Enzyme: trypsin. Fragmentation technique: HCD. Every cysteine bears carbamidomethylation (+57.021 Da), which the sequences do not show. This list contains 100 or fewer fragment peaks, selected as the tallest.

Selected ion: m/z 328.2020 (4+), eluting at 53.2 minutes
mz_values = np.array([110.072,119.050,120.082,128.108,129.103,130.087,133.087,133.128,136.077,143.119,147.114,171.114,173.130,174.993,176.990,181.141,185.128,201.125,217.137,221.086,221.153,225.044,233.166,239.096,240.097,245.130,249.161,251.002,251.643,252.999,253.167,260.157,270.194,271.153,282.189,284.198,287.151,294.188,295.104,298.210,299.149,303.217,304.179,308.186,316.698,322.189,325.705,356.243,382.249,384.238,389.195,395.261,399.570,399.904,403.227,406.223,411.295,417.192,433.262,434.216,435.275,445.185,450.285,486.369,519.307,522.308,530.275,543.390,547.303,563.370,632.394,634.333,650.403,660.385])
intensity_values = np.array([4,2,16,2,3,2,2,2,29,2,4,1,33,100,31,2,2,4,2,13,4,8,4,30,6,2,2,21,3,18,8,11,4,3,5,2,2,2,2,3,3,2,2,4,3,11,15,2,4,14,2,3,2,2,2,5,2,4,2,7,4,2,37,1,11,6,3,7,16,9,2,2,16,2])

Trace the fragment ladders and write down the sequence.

Since the precursor at m/z 328.2020 has charge 4+, its neutral mass is 1308.779 Da.

y series | from C-terminus | start H2O + H+ (19.018):
y1 147.114: +128.096 = K
y2 303.217: +156.103 = R
y3 450.285: +147.068 = F
y4 563.370: +113.085 = L/I
y5 650.403: +87.033 = S
Spacing between the final y ion and MH+: 659.38 = a gap, left open

For the b series, read from the N-terminus and start from a proton (1.007):
b2 270.194: +269.187 = a gap (could be L/I + R, in either order)
b3 384.238: +114.044 = N
b4 547.303: +163.065 = Y
b5 660.385: +113.082 = L/I

From these steps alone: [269.187 Da]NYLSLFRK. Mass does not tell L from I, so L stands for either.

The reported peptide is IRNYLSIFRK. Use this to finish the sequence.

Gap 269.187 -> IR (269.185)
The peptide's calculated mass is 1308.767 Da.

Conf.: high
Peak identities: 120.082 (Imm-F), 129.103 (y1-H2O), 130.087 (y1-NH3), 136.077 (Imm-Y), 147.114 (y1), 253.167 (b2-NH3), 270.194 (b2), 282.189 (y4²⁺), 303.217 (y2), 316.698 (y5-H2O²⁺), 325.705 (y5²⁺), 356.243 (a3), 382.249 (y6²⁺), 384.238 (b3), 399.570 (y9³⁺), 399.904 (y9³⁺ M+1), 433.262 (y3-NH3), 434.216 (RNY internal), 450.285 (y3), 519.307 (a4), 530.275 (b4-NH3), 547.303 (b4), 563.370 (y4), 632.394 (y5-H2O), 650.403 (y5), 660.385 (b5)